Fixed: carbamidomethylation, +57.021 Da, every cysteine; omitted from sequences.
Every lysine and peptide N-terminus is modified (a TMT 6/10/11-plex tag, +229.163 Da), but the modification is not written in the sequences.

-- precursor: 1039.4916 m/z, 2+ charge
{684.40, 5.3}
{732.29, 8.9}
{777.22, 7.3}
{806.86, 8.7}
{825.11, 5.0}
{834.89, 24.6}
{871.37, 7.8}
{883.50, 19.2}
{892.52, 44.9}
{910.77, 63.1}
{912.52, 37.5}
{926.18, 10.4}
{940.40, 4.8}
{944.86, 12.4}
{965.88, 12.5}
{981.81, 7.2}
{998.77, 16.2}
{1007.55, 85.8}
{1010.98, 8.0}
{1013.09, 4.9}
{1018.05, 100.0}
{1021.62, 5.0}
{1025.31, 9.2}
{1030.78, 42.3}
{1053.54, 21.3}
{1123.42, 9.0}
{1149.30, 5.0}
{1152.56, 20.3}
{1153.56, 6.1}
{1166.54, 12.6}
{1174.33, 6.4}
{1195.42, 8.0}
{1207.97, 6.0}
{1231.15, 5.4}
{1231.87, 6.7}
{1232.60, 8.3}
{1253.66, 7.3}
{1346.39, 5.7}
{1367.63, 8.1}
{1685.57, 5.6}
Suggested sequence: YPIEHGIITNWDDM(ox)E, almost certain
Chemical formula: C90[13C]4H137N20[15N]O30S
Theoretical neutral mass: 2076.9665 Da
Precursor error: +1.0 ppm
Matched intensity: 29%
Bonds covered: 7 of 14
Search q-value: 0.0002
Neutral mass: 2076.969 Da
Termini: one end was not made by the enzyme
Ions assigned:
{684.40, 5.3} b10++
{732.29, 8.9} b4+
{777.22, 7.3} unassigned
{806.86, 8.7} unassigned
{825.11, 5.0} y6+
{834.89, 24.6} unassigned
{871.37, 7.8} unassigned
{883.50, 19.2} b13-H2O++
{892.52, 44.9} b13++
{910.77, 63.1} unassigned
{912.52, 37.5} unassigned
{926.18, 10.4} y7+
{940.40, 4.8} unassigned
{944.86, 12.4} unassigned
{965.88, 12.5} b14++
{981.81, 7.2} unassigned
{998.77, 16.2} unassigned
{1007.55, 85.8} unassigned
{1010.98, 8.0} unassigned
{1013.09, 4.9} unassigned
{1018.05, 100.0} unassigned
{1021.62, 5.0} unassigned
{1025.31, 9.2} unassigned
{1030.78, 42.3} precursor-H2O++
{1053.54, 21.3} unassigned
{1123.42, 9.0} unassigned
{1149.30, 5.0} unassigned
{1152.56, 20.3} b8+
{1153.56, 6.1} b8+ M+1
{1166.54, 12.6} unassigned
{1174.33, 6.4} unassigned
{1195.42, 8.0} unassigned
{1207.97, 6.0} unassigned
{1231.15, 5.4} unassigned
{1231.87, 6.7} unassigned
{1232.60, 8.3} unassigned
{1253.66, 7.3} b9+
{1346.39, 5.7} y11+
{1367.63, 8.1} b10+
{1685.57, 5.6} y14+

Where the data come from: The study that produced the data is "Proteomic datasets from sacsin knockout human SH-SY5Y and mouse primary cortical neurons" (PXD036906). Organism: Mus musculus. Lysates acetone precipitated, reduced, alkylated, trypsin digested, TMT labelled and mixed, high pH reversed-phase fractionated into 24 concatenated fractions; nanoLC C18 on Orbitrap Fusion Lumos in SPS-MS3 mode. Protein cleavage by trypsin. Spectra were acquired by CID fragmentation. Fragment tolerance: 0.5 m/z.